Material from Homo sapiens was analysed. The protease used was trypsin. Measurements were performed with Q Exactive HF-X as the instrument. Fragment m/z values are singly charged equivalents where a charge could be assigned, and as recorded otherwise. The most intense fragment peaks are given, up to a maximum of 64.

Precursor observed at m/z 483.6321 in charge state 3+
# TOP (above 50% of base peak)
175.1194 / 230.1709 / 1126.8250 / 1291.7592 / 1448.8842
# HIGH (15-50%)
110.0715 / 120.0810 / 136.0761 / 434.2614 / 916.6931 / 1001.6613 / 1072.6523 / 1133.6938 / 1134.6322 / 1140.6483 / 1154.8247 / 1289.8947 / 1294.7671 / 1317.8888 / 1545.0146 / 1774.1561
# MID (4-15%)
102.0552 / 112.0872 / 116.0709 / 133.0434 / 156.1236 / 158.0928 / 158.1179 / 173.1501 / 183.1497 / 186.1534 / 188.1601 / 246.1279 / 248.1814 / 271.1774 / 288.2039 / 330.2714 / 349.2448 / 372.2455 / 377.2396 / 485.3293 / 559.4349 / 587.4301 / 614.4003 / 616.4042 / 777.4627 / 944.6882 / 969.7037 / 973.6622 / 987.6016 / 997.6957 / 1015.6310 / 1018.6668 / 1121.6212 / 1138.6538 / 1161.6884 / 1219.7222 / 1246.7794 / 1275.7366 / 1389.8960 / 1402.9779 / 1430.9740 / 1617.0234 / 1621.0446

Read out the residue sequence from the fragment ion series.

The precursor at m/z 483.6321, charge 3+, has a neutral mass of 1447.874 Da.

y fragments, read from the C-terminus, starting with one water and one proton (19.018):
y1 175.1194: +156.1016 = R
y2 288.2039: +113.0845 = L/I
y 1015.6310: +727.4271 = a stretch that the mass alone does not identify
y 1072.6523: +57.0213 = G
The gap from the last y ion to the whole peptide (MH+) is 376.23, which corresponds to F with the terminal +229.16

From the N-terminus, the b series, with one proton (1.007) as its origin:
b1 377.2396: +376.2323 = F with the terminal +229.16
b2 434.2614: +57.0218 = G
b 1001.6613: +567.3999 = a stretch that the mass alone does not identify
b 1161.6884: +160.0271 = C(+57.02)
Remainder from the last b ion to MH+ minus water: 269.18 = maybe L/I + R; order not shown

From these steps alone: [+229.1629]-FG(567.3999 Da)C[+57.0215]LR. L is written for L/I.

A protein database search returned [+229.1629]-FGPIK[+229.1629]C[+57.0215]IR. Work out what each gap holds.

Gap 567.3999 -> PIK[+229.1629] (567.395)
The peptide's calculated mass is 1447.874 Da.

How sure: 0.98
Assigned peaks: imm R-NH3 = 112.09, imm F = 120.08, imm C(cam) = 133.04, y1-NH3 = 158.09, y1 = 175.12, cleaved tag = 230.17, y2-NH3 = 271.18, y2 = 288.20, a1 = 349.24, b1 = 377.24, b2 = 434.26, a5 = 973.66, b5 = 1001.66, y6 = 1015.63, y7 = 1072.65, a6 = 1133.69, b6 = 1161.69, parent = 1448.88